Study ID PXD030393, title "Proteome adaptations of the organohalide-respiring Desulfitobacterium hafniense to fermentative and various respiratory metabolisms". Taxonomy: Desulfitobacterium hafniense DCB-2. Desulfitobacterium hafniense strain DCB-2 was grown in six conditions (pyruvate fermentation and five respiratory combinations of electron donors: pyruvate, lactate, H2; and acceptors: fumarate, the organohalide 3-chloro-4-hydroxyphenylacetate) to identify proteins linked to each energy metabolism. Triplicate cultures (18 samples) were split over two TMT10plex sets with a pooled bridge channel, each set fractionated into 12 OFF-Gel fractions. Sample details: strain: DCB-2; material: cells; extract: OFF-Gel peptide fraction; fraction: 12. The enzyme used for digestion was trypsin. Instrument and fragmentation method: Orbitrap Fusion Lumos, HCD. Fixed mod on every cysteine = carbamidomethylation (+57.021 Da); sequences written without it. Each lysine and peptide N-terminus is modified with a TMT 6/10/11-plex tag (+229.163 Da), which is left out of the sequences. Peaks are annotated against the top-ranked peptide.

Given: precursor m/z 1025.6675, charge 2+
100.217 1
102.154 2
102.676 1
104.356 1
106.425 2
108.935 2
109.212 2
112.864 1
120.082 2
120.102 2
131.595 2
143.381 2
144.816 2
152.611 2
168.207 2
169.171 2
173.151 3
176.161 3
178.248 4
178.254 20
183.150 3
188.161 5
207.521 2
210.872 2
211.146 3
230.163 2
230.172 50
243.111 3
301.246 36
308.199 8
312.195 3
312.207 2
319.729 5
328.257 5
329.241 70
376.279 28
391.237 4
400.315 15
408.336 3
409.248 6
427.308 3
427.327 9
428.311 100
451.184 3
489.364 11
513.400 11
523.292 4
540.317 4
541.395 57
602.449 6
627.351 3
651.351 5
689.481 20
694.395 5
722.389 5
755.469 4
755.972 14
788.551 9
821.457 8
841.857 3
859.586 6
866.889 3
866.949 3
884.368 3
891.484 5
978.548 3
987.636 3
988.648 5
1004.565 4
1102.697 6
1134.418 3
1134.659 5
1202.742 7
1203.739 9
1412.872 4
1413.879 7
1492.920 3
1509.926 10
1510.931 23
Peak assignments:
mz,ion
376.279,y1
489.364,y2
602.449,y3
689.481,y4
788.551,y5
859.586,y6
1202.742,y9
1412.872,y11
1509.926,y12
755.469,y12^2+
329.241,b1
428.311,b2
541.395,b3
301.246,a1
400.315,a2
513.400,a3
183.150,internal LP-CO
211.146,internal LP
243.111,internal NQ
308.199,internal LPP
312.195,internal PLT
409.248,internal PPLT
523.292,internal PPLTN
651.351,internal PPLTNQ
230.172,intact tag
1203.739,y9 isotope
Shortlist:
1. VVLPPLTNQAVSLIK [confident, 99%]
Mods: only the fixed ones
Formula: C90[13C]8H170N20[15N]2O24
Precursor mass error: +11.6 ppm
Share of listed intensity explained: 69%
From protein: Polar amino acid ABC transporter, inner membrane subunit (Dhaf_1044, B8FZN0)
Location: 121-135
Species: Desulfitobacterium hafniense
Measured neutral mass: 2049.320 Da
Stretches of unproven order: P5-L6, T7-Q9